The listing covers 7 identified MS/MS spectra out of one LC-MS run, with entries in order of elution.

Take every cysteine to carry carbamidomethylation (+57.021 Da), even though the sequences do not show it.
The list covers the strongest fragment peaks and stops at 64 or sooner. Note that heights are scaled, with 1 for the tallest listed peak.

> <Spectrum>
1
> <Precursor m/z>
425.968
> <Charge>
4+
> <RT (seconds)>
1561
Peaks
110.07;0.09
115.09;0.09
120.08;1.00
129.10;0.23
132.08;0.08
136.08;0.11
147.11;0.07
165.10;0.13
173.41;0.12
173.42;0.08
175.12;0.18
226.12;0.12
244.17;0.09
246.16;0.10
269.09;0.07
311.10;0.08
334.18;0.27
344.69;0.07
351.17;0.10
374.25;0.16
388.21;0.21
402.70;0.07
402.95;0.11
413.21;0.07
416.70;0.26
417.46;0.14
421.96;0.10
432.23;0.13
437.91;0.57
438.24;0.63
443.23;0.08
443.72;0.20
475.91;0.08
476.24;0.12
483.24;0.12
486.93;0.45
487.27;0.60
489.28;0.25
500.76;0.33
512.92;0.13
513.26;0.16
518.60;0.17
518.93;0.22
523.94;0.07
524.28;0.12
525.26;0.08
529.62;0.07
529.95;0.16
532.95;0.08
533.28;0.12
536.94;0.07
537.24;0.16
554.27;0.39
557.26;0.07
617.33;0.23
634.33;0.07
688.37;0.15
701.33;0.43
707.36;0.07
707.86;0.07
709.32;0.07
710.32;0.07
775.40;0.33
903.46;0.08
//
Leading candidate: FQRPGDPQSAQDKAR
Probability correct: 99%
Alternative assignments: n/a
Modifications: none | Order taken from the database: P4-D6
Explained peaks: 120.08 (immonium F), 701.33 (b6), 500.76 (y9(2+)), 775.40 (y7), 334.18 (y9(3+)), 489.28 (y4), 617.33 (y5), 518.93 (y14(3+) 13C), 388.21 (y7(2+)), 443.72 (y8-NH3(2+)), 175.12 (y1), 518.60 (y14(3+)), 374.25 (y3), 688.37 (y6), 432.23 (b3), 476.24 (y13(3+) 13C), 351.17 (b6(2+)), 246.16 (y2), 443.23 (y8-H2O(2+)), 903.46 (y8), 475.91 (y13(3+)), 344.69 (y6(2+))

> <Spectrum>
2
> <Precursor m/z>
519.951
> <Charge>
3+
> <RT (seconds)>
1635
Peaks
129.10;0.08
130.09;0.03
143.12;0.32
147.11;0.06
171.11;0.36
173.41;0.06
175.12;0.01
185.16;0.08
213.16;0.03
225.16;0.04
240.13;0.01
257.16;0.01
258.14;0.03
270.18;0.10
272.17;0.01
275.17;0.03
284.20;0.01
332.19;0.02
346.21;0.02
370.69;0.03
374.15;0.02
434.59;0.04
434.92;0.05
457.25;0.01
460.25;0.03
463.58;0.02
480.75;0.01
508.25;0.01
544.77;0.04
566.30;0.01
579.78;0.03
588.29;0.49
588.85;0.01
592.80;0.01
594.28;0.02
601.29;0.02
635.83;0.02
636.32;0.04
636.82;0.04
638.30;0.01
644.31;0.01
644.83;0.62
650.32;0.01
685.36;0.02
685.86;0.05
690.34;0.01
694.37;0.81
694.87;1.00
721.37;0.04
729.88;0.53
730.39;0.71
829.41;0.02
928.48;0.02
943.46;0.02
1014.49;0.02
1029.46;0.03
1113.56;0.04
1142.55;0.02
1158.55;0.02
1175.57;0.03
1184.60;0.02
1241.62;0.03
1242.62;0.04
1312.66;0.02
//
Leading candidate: VAVLSQNRTENAQK
Probability correct: 99%
Alternative assignments: n/a
Modifications: none | Order taken from the database: N7-R8, T9-E10
Explained peaks: 694.87 (y12(2+) 13C), 694.37 (y12(2+)), 730.39 (y13(2+) 13C), 644.83 (y11(2+)), 729.88 (y13(2+)), 588.29 (y10(2+)), 171.11 (b2), 143.12 (a2), 270.18 (b3), 129.10 (y1-H2O), 185.16 (internal VL-CO), 147.11 (y1), 685.86 (y12-NH3(2+)), 544.77 (y9(2+)), 636.82 (y11-NH3(2+) 13C), 636.32 (y11-NH3(2+)), 721.37 (y13-NH3(2+)), 579.78 (y10-NH3(2+)), 460.25 (y4), 213.16 (internal VL), 275.17 (y2), 258.14 (y2-NH3), 1175.57 (y10), 130.09 (y1-NH3), 346.21 (y3), 685.36 (y12-H2O(2+)), 635.83 (y11-H2O(2+)), 1158.55 (y10-NH3), 943.46 (y8-NH3), 829.41 (y7-NH3), 284.20 (internal AVL), 480.75 (y8(2+)), 690.34 (y6), 257.16 (y2-H2O)

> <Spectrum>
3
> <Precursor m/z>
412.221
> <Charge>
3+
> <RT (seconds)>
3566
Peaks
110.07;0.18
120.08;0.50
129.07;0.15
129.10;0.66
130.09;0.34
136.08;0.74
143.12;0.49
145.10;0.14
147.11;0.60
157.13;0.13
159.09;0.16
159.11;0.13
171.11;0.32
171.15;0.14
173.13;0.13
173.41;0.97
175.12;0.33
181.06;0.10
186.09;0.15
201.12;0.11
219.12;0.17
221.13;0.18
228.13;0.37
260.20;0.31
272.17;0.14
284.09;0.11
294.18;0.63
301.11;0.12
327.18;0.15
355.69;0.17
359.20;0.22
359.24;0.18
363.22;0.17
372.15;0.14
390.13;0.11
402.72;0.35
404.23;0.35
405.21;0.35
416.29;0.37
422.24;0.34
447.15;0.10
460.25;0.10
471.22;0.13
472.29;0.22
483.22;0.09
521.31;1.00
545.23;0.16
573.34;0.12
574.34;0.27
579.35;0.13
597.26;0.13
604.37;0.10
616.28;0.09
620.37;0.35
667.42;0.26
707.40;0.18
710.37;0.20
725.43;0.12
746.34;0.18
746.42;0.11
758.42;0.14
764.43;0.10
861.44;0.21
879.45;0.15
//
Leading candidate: VAGQDGSVVQFK
Probability correct: 99%
Alternative assignments: n/a
Modifications: none | Order taken from the database: V1-A2
Explained peaks: 521.31 (y4), 129.10 (y1-H2O), 294.18 (y2), 147.11 (y1), 120.08 (immonium F), 143.12 (a2), 228.13 (b3), 620.37 (y5), 404.23 (y3-H2O), 405.21 (y3-NH3), 130.09 (y1-NH3), 422.24 (y3), 171.11 (b2), 861.44 (y8-H2O), 707.40 (y6), 879.45 (y8), 372.15 (internal AGQD), 471.22 (b5), 597.26 (b7-H2O), 301.11 (internal GQD), 746.42 (y7-H2O), 764.43 (y7)

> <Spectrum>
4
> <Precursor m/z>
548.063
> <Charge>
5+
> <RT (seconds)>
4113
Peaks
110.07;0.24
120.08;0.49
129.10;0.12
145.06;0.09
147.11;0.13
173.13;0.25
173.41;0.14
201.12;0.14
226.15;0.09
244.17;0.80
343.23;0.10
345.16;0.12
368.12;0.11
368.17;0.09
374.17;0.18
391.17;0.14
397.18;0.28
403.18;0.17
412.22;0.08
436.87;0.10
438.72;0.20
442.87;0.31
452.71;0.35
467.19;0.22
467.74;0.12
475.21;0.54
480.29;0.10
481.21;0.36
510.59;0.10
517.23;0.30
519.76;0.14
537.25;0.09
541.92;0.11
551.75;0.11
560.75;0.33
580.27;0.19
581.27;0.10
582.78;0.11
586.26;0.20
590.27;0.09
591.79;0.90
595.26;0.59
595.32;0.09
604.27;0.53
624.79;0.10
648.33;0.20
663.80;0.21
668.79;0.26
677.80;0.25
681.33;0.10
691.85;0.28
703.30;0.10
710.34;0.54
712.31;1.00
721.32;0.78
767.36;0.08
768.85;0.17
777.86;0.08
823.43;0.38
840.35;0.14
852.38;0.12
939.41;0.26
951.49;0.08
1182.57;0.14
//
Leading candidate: HGGMRDLHESSFSLSGSQIDDHVPK
Probability correct: 99%
Alternative assignments: n/a
Modifications: none | Order taken from the database: H1-L7, S15-G16
Explained peaks: 712.31 (b13-H2O(2+)), 591.79 (y11(2+)), 244.17 (y2), 721.32 (b13(2+)), 595.26 (b11-H2O(2+)), 710.34 (y6), 604.27 (b11(2+)), 120.08 (immonium F), 823.43 (y7), 481.21 (b13(3+)), 452.71 (b8(2+)), 560.75 (b10(2+)), 517.23 (b9(2+)), 691.85 (y13(2+)), 668.79 (b12-H2O(2+)), 173.13 (internal SL-CO), 677.80 (b12(2+)), 110.07 (immonium H), 467.19 (internal DDHV), 648.33 (y12(2+)), 374.17 (b10(3+)), 768.85 (b14-H2O(2+)), 403.18 (b11(3+)), 201.12 (internal SL), 1182.57 (y11), 519.76 (y9(2+)), 147.11 (y1), 467.74 (y8-NH3(2+)), 129.10 (y1-H2O), 345.16 (b9(3+)), 368.12 (internal DDH), 582.78 (y11-H2O(2+)), 551.75 (b10-H2O(2+)), 510.59 (y14(3+)), 480.29 (y4), 343.23 (y3), 145.06 (internal SG), 595.32 (y5), 226.15 (y2-H2O), 951.49 (y8), 767.36 (b7), 777.86 (b14(2+)), 412.22 (y7(2+))

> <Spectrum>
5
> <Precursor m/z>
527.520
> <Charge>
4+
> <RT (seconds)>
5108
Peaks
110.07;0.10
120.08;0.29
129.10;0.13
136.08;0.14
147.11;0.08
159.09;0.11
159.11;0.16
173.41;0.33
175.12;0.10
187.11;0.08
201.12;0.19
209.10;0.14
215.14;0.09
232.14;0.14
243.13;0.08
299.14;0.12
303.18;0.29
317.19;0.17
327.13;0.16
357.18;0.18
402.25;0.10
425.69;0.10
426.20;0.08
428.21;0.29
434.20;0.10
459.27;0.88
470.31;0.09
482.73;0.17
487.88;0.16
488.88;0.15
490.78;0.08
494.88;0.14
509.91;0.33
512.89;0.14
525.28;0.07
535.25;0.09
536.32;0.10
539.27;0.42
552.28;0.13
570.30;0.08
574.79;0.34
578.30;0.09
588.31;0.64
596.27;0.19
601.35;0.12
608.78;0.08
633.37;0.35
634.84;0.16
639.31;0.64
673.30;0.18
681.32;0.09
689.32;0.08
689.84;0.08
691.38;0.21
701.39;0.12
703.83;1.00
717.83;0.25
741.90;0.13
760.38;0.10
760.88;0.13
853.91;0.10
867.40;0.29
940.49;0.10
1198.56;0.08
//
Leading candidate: HAAEVARDNLAEELEGVAGR
Probability correct: 99%
Alternative assignments: n/a
Modifications: none | Order taken from the database: H1-A2, A3-N9
Explained peaks: 703.83 (b13(2+)), 459.27 (y5), 639.31 (b12(2+)), 588.31 (y6), 539.27 (b10(2+)), 574.79 (b11(2+)), 428.21 (internal NLAE), 303.18 (y3), 357.18 (internal EGVA), 482.73 (b9(2+)), 209.10 (b2), 232.14 (y2), 760.88 (b14(2+) 13C), 701.39 (y7), 175.12 (y1), 402.25 (y4), 760.38 (b14(2+)), 110.07 (immonium H), 215.14 (internal EL-CO), 243.13 (internal EL), 570.30 (y6-H2O)

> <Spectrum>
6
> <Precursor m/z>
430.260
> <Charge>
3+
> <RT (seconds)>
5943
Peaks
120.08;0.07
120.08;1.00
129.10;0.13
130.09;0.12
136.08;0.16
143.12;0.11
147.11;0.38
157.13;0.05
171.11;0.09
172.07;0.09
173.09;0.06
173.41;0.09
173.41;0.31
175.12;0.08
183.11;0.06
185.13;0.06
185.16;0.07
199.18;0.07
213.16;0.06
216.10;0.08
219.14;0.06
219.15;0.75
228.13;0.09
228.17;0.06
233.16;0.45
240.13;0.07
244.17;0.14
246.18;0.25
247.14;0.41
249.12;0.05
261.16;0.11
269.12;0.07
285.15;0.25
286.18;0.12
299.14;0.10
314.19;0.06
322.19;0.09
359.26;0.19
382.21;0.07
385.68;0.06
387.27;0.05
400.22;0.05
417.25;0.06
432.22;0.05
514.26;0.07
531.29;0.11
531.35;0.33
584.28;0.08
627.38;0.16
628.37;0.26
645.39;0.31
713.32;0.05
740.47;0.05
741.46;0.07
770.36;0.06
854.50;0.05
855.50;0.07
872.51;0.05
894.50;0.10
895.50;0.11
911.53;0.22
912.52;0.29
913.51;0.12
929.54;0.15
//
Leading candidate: VFIGNLNTALVK
Probability correct: 90%
Alternative assignments: VFIGNLNTAIVK (5%)
Modifications: none | Order taken from the database: V1-F2, T8-A9
Explained peaks for the first candidate: 120.08 (immonium F), 219.15 (a2), 233.16 (internal FI-CO), 247.14 (b2), 147.11 (y1), 531.35 (y5), 645.39 (y6), 912.52 (y9-NH3), 628.37 (y6-NH3), 246.18 (y2), 285.15 (internal IGN), 911.53 (y9-H2O), 359.26 (y3), 627.38 (y6-H2O), 929.54 (y9), 129.10 (y1-H2O), 130.09 (y1-NH3), 286.18 (internal TAL), 531.29 (b5), 143.12 (internal IG-CO), 261.16 (internal FI), 172.07 (internal GN), 171.11 (internal IG), 228.13 (internal NL), 216.10 (internal NT), 185.16 (internal LV-CO), 514.26 (b5-NH3), 417.25 (b4), 185.13 (internal AL), 213.16 (internal LV), 314.19 (y6-H2O(2+)), 228.17 (y2-H2O), 173.09 (internal TA), 432.22 (internal FIGN), 872.51 (y8), 157.13 (internal AL-CO), 854.50 (y8-H2O), 400.22 (internal LNTA), 740.47 (y7-H2O)

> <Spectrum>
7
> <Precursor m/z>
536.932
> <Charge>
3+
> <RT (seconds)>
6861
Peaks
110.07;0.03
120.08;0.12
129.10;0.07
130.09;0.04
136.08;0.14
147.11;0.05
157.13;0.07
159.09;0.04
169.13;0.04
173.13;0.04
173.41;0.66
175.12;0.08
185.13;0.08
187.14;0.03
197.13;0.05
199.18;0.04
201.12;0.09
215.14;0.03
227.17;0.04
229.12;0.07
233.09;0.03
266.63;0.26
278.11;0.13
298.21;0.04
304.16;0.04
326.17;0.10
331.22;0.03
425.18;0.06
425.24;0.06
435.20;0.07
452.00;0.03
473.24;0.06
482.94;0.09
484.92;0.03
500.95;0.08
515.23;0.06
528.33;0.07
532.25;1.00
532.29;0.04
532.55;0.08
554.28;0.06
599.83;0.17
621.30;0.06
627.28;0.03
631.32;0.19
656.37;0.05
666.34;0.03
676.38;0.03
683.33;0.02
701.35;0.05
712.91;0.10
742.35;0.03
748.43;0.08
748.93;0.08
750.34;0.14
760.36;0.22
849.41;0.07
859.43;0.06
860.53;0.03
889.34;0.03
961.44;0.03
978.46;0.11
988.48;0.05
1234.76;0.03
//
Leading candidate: YNFPVEVEVPMER
Probability correct: 99%
Alternative assignments: n/a
Modifications: none | Order taken from the database: Y1-N2, P4-V5
Explained peaks: 532.25 (y4), 266.63 (y4(2+)), 760.36 (y6), 631.32 (y5), 750.34 (b6), 136.08 (immonium Y), 278.11 (b2), 120.08 (immonium F), 978.46 (b8), 326.17 (internal PVE), 201.12 (internal VE-CO), 175.12 (y1), 229.12 (internal VE), 849.41 (b7), 435.20 (y3), 515.23 (y4-NH3), 554.28 (internal PVEVE), 859.43 (y7), 425.24 (internal PVEV), 473.24 (internal FPVE), 621.30 (b5), 425.18 (b3), 988.48 (y8), 197.13 (internal PV), 169.13 (internal PV-CO), 304.16 (y2), 742.35 (y6-H2O), 961.44 (b8-NH3), 666.34 (y11(2+))

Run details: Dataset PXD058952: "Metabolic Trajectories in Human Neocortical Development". Species sampled: Homo sapiens. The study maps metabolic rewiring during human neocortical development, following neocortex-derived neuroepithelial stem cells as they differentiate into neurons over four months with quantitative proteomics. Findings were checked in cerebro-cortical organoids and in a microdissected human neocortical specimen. Digest: trypsin. The mass spectrometer used was Orbitrap Fusion, with HCD as the fragmentation method.